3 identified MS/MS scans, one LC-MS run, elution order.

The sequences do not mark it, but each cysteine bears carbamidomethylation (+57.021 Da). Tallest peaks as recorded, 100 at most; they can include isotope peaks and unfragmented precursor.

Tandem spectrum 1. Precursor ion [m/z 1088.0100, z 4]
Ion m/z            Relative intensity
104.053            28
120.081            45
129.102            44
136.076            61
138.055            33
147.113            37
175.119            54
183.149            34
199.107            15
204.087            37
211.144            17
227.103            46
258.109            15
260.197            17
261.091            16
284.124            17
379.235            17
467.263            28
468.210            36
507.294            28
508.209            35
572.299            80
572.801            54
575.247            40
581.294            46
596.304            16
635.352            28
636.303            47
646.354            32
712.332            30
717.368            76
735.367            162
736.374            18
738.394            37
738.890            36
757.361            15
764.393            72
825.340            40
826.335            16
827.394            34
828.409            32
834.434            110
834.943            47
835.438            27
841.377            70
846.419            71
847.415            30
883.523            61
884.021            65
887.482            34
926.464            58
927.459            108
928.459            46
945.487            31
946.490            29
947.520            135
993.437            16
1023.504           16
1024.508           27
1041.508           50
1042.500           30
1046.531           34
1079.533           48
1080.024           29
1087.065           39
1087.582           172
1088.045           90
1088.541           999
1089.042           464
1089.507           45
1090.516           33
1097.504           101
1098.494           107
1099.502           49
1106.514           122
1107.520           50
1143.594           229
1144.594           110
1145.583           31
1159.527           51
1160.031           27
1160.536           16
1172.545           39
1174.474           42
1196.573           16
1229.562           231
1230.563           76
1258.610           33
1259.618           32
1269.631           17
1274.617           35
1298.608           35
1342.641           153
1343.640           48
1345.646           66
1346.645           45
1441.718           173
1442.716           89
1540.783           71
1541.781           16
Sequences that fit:
1. YSPESFNPALPAPIQQEYPSGPEIMEMSDPTVEEEQALK (0.90)
Formula: C192H290N44O67S2
Order not fixed by the main ion series: Y1-N7, P8-A9, P11-A12, P13-M27, E34-A37
Labelled peaks:
104.05,imm. M
120.08,imm. F
129.10,y1-18
136.08,imm. Y
147.11,y1
260.20,y2
284.12,int. GPE
379.24,int. PALP
467.26,int. PIQQ
468.21,int. PSGPE
507.29,int. PAPIQ
572.30,y10^2
572.80,y10^2 iso1
575.25,int. PESFN
581.29,int. PSGPEI
596.30,int. PIQQE
635.35,int. PAPIQQ
717.37,y6
825.34,b7
828.41,y7-18
846.42,y7
847.42,y7 iso1
945.49,y8
946.49,y8 iso1
993.44,b9
1046.53,y9
1106.51,b10
1107.52,b10 iso1
1143.59,y10
1144.59,y10 iso1
1258.61,y11
1259.62,y11 iso1
1274.62,b12
1345.65,y12
1346.65,y12 iso1

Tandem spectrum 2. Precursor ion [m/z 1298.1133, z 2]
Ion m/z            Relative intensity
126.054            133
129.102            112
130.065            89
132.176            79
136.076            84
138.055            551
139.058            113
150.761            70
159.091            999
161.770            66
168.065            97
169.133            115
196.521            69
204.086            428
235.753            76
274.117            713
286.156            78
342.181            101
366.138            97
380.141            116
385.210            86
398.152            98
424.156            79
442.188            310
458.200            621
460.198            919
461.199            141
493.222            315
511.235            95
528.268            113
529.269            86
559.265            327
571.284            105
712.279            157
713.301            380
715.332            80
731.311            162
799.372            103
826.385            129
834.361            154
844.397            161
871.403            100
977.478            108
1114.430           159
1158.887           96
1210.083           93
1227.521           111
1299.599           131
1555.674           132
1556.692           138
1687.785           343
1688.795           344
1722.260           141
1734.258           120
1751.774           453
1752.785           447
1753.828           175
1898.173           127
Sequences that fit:
1. SWWVGDIPVSGALLTDWSDDTM(ox)K (0.90)
Formula: C117H171N27O38S
Order not fixed by the main ion series: S1-W2, G5-D6, P8-V9, S10-L13, T15-W17, S18-K23
Labelled peaks:
129.10,y1-18
159.09,imm. W
274.12,b2
286.16,int. WV
385.21,int. VGDI
442.19,b3-18
458.20,int. WVGD
460.20,b3
461.20,b3 iso1
559.27,b4
712.28,y6
713.30,b6-18
731.31,b6
826.39,b7-18
834.36,y7-64
844.40,b7
1114.43,y9
1227.52,y10
1555.67,y14

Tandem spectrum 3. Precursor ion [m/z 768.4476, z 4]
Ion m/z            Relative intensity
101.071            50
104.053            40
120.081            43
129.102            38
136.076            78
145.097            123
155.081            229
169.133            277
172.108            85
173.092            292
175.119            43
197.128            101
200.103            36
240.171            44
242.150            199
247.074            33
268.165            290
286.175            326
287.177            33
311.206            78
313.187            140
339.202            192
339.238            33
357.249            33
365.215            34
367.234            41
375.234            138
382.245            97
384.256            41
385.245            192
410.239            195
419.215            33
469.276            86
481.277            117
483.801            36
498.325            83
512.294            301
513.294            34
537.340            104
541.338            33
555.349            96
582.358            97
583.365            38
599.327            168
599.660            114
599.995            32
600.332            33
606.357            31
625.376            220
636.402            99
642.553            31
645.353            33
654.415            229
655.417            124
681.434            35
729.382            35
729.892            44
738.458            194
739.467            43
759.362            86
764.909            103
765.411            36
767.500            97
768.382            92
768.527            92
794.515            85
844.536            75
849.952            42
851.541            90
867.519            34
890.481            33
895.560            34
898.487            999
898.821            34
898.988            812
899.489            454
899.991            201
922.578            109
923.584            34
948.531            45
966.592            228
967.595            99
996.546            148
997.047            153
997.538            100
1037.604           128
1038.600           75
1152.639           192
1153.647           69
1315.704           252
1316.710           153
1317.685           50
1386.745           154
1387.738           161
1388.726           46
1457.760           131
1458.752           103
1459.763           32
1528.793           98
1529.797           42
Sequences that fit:
1. TALVLGVIQALPVPGLAAAYDDALLIHSLR (0.99)
Formula: C142H236N36O39
Order not fixed by the main ion series: T1-A2, I8-Q9, P12-V13, G15-L16, S28-L29
Labelled peaks:
101.07,imm. Q
136.08,imm. Y
145.10,a2
155.08,b2-18
169.13,int. PV-28
172.11,int. QA-28
173.09,b2
175.12,y1
197.13,int. PV
200.10,int. QA
242.15,int. IQ
268.17,b3-18
286.18,b3
287.18,b3 iso1
313.19,y5^2
339.20,int. PGLA
357.25,a4
367.23,b4-18
375.23,y3
385.25,b4
410.24,int. QALP
481.28,int. PGLAAA
498.33,b5
512.29,y4
513.29,y4 iso1
537.34,b6-18
555.35,b6
599.33,y17^3
599.66,y17^3 iso1
600.00,y17^3 iso2
600.33,y17^3 iso3
625.38,y5
636.40,b7-18
654.42,b7
655.42,b7 iso1
729.38,y13^2
738.46,y6
739.47,y6 iso1
764.91,y14^2
765.41,y14^2 iso1
849.95,y16^2
851.54,y7
895.56,b9
898.49,y17^2
898.99,y17^2 iso1
899.49,y17^2 iso2
899.99,y17^2 iso3
922.58,y8
923.58,y8 iso1
966.59,b10
967.60,b10 iso1
996.55,y19^2
997.05,y19^2 iso1
1037.60,y9
1038.60,y9 iso1
1152.64,y10
1153.65,y10 iso1
1315.70,y11
1316.71,y11 iso1
1386.75,y12
1387.74,y12 iso1
1457.76,y13
1458.75,y13 iso1
1459.76,y13 iso2
1528.79,y14
1529.80,y14 iso1

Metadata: The material is from Homo sapiens. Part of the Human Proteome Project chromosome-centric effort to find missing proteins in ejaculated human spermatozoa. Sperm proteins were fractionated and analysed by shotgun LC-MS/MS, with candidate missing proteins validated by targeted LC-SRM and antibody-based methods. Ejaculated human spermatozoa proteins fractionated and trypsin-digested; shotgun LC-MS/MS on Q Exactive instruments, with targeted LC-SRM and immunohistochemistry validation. Recorded for this sample: material: ejaculated spermatozoa. For digestion, trypsin was used. Precursors were fragmented using HCD.